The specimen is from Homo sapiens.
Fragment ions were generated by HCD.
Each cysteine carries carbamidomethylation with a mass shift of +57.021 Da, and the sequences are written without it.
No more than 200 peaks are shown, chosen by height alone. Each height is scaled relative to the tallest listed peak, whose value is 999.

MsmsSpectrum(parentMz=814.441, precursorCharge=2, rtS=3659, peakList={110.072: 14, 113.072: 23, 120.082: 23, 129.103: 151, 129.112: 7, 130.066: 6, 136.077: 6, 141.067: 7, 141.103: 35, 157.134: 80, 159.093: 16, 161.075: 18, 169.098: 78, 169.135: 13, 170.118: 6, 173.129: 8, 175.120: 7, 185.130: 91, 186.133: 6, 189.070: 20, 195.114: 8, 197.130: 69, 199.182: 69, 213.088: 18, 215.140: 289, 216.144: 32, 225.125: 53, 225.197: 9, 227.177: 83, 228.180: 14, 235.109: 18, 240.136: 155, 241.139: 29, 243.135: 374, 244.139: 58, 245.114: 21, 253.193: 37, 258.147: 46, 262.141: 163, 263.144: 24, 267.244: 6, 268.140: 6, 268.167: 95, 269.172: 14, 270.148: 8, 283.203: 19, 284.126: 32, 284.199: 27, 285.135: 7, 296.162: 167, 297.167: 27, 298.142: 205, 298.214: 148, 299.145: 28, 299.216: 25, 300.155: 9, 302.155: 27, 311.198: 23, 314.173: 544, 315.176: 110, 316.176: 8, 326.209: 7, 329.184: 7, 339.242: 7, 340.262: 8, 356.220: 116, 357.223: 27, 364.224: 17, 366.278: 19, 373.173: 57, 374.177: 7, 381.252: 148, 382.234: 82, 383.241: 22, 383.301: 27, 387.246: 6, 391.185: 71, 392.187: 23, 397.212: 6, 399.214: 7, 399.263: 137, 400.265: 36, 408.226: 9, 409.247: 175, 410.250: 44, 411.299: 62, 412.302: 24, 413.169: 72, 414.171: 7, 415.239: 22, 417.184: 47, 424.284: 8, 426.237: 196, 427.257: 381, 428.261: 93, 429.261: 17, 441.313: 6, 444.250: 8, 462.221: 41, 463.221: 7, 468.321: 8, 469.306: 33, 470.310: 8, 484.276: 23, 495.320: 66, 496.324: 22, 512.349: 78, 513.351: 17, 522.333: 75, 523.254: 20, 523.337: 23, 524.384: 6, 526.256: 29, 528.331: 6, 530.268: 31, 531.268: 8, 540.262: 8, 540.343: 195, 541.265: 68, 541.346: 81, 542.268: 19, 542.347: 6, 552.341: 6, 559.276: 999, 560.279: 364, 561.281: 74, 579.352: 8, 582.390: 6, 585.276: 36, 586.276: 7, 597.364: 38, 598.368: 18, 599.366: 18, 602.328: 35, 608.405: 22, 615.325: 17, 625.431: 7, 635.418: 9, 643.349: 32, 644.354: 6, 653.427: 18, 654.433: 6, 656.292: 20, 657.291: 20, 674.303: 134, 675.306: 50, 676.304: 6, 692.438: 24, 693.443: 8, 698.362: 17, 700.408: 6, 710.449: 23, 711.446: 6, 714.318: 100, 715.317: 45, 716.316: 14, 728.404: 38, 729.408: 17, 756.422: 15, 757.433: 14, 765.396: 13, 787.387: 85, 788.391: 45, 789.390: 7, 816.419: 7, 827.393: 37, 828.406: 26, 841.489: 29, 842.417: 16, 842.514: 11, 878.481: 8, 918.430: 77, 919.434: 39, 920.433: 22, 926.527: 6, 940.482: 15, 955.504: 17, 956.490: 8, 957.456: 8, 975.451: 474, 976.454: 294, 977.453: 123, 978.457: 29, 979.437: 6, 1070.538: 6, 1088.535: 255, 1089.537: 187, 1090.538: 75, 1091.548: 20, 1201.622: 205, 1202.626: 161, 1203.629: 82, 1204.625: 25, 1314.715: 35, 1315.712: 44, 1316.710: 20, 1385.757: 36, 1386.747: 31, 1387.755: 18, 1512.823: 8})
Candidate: ELAILLGMLDPAEKD
Assignment confidence: secure
Molecular formula: C72H122N16O24S
Intensity explained: 81%
Bonds covered: 12 of 14
Source protein: Peroxiredoxin-6 (PRDX6, P30041)
Location: 109-123
Order not shown by the fragments: E1-L2, K14-D15
Marked peaks: int. PA-CO at 141.103 | int. LA-CO at 157.134 | int. GM-CO at 161.075 | int. PA at 169.098 | int. LA at 185.130 | int. LA M+1 at 186.133 | int. GM at 189.070 | int. IL-CO at 199.182 | int. DP at 213.088 | a2+ at 215.140 | a2+ M+1 at 216.144 | b2-H2O+ at 225.125 | int. IL at 227.177 | int. IL M+1 at 228.180 | int. EK-H2O at 240.136 | int. EK-H2O M+1 at 241.139 | b2+ at 243.135 | b2+ M+1 at 244.139 | y2-NH3+ at 245.114 | int. EK at 258.147 | y2+ at 262.141 | y2+ M+1 at 263.144 | int. DPA at 284.126 | int. LLG at 284.199 | b3-H2O+ at 296.162 | b3-H2O+ M+1 at 297.167 | int. PAE at 298.142 | int. LAI at 298.214 | int. PAE M+1 at 299.145 | int. LAI M+1 at 299.216 | int. LGM at 302.155 | b3+ at 314.173 | b3+ M+1 at 315.176 | b3+ M+2 at 316.176 | int. AEK at 329.184 | int. ILL at 340.262 | y3-H2O+ at 373.173 | y3-H2O+ M+1 at 374.177 | y3+ at 391.185 | y3+ M+1 at 392.187 | int. LDPA at 397.212 | a4+ at 399.263 | a4+ M+1 at 400.265 | b4-H2O+ at 409.247 | b4-H2O+ M+1 at 410.250 | int. LAIL at 411.299 | int. LAIL M+1 at 412.302 | int. DPAE at 413.169 | int. DPAE M+1 at 414.171 | int. LLGM at 415.239 | int. GMLD at 417.184 | int. PAEK at 426.237 | b4+ at 427.257 | b4+ M+1 at 428.261 | b4+ M+2 at 429.261 | y4+ at 462.221 | y4+ M+1 at 463.221 | a5+ at 512.349 | a5+ M+1 at 513.351 | b5-H2O+ at 522.333 | b5-H2O+ M+1 at 523.337 | b5+ at 540.343 | y5-H2O+ at 541.265 | b5+ M+1 at 541.346 | y5-H2O+ M+1 at 542.268 | b5+ M+2 at 542.347 | y5+ at 559.276 | y5+ M+1 at 560.279 | y5+ M+2 at 561.281 | a6+ at 625.431 | b6-H2O+ at 635.418 | b6+ at 653.427 | b6+ M+1 at 654.433 | y6-H2O+ at 656.292 | y6+ at 674.303 | y6+ M+1 at 675.306 | y6+ M+2 at 676.304 | b7-H2O+ at 692.438 | b7-H2O+ M+1 at 693.443 | b7+ at 710.449 | b7+ M+1 at 711.446 | y7+ at 787.387 | y7+ M+1 at 788.391 | y7+ M+2 at 789.390 | b8+ at 841.489 | y8+ at 918.430 | y8+ M+1 at 919.434 | y8+ M+2 at 920.433 | y9+ at 975.451 | y9+ M+1 at 976.454 | y9+ M+2 at 977.453 | y9+ M+3 at 978.457 | y10+ at 1088.535 | y10+ M+1 at 1089.537 | y10+ M+2 at 1090.538 | y10+ M+3 at 1091.548 | y11+ at 1201.622 | y11+ M+1 at 1202.626 | y11+ M+2 at 1203.629 | y11+ M+3 at 1204.625 | y12+ at 1314.715 | y12+ M+1 at 1315.712 | y12+ M+2 at 1316.710